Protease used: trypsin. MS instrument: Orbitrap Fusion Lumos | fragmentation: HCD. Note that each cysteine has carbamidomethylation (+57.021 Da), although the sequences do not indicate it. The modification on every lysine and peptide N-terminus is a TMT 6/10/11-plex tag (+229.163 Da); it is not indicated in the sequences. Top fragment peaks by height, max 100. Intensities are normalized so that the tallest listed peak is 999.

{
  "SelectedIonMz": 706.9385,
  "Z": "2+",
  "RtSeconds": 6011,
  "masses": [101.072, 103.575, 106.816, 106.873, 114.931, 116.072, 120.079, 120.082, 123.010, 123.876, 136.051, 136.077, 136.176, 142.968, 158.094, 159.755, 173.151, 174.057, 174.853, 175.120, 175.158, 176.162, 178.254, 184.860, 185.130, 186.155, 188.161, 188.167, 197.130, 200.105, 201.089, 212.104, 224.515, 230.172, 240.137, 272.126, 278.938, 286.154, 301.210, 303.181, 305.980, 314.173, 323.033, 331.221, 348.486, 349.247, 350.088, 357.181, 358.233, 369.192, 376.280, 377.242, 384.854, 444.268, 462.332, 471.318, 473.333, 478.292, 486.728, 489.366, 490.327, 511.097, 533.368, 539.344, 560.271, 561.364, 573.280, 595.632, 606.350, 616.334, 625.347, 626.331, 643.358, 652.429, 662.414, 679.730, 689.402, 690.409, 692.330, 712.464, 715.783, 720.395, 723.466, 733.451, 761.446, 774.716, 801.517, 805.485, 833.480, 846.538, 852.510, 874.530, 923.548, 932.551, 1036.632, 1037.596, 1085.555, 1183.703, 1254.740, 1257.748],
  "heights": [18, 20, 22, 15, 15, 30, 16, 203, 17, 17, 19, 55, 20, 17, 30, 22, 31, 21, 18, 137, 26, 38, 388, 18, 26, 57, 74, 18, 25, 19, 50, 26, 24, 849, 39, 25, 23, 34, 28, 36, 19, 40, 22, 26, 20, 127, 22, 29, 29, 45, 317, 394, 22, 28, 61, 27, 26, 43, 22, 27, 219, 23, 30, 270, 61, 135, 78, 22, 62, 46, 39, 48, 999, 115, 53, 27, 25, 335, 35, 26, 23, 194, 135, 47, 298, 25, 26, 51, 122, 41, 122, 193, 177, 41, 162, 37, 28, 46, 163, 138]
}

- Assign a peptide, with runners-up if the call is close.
    FLAEAIYK (99%)

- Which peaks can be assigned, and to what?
  y1+ (376.28), y2+ (539.34), y3+ (652.43), y4+ (723.47), y5+ (852.51), y6+ (923.55), y7+ (1036.63), b1+ (377.24), b2+ (490.33), b3+ (561.36), b4+ (690.41), b5+ (761.45), b6+ (874.53), b7+ (1037.60), a1+ (349.25), a2+ (462.33), a3+ (533.37), a4+ (662.41), a5+ (733.45), a6+ (846.54), AEA internal (272.13), LAE internal (314.17), immonium F (120.08), immonium Y (136.08), tag ion (230.17)

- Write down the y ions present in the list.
  y1, y2, y3, y4, y5, y6 and y7.

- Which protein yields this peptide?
  DNA polymerase beta domain protein region (Dhaf_2315, B8FTB2), residues 28 to 35.

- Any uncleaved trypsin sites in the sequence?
  Count: 0.

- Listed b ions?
  b1, b2, b3, b4, b5, b6 and b7.